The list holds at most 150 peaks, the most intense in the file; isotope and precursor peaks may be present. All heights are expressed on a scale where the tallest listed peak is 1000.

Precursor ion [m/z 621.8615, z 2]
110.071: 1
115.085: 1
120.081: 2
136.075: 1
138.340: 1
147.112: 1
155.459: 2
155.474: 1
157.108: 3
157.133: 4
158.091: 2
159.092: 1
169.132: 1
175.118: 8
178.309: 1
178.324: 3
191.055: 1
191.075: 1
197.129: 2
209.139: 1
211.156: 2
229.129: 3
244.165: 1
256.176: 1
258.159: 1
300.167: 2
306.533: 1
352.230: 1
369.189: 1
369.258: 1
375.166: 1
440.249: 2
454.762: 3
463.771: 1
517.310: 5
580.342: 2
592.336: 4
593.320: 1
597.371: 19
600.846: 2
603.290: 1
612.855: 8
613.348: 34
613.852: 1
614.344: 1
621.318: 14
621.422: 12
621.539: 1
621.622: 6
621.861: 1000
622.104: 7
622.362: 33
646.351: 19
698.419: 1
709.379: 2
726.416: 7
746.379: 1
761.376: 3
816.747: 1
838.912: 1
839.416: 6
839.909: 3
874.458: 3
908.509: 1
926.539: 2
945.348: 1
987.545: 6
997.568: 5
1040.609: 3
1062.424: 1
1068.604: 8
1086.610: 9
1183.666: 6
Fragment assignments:
y1 +R	175.118
y5	517.310
y6 +E	646.351
y7 +D	761.376
y8 +L	874.458
y9 +I	987.545
y10 +V	1086.610
b2 +RV	256.176
b3 +I	369.258
b5 +LD	597.371
b6 +E	726.416
b8 +IS	926.539
b8 2+	463.771
b9 +A	997.568
b10 +A	1068.604
y1-H2O	157.108
y1-NH3	158.091
y2-NH3	229.129
y3-NH3	300.167
b3-NH3	352.230
b5-NH3	580.342
b6-NH3	709.379
b8-H2O	908.509
b8-H2O 2+	454.762
a6	698.419
a10	1040.609
precursor-H2O 2+	612.855
precursor-NH3 2+	613.348
precursor 2+	621.861
precursor-NH3 2+ 13C	613.852
precursor 2+ 13C	622.362
Proposed sequence: RVILDEISAAR
Posterior probability: 99%
Next best: none
Molecular formula: C53H95N17O17 | Calculated mass: 1241.7092 Da | Precursor error: -0.6 ppm | Explained intensity: 92% | Bonds covered: 9 of 10 | Protein match: Uncharacterized protein (FGENESH: predicted gene_4.153, A0A0K3CH52) | Location: 158-168 | Residues whose order the peaks leave open: I7-S8

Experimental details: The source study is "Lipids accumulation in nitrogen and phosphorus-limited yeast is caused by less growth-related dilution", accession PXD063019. The study covers Yarrowia lipolytica and Rhodotorula toruloides. The sample: strain: IFO0880; material: cells; method: label-free data-dependent acquisition, Orbitrap Fusion Lumos. Protease used: trypsin. How were the ions fragmented? By HCD.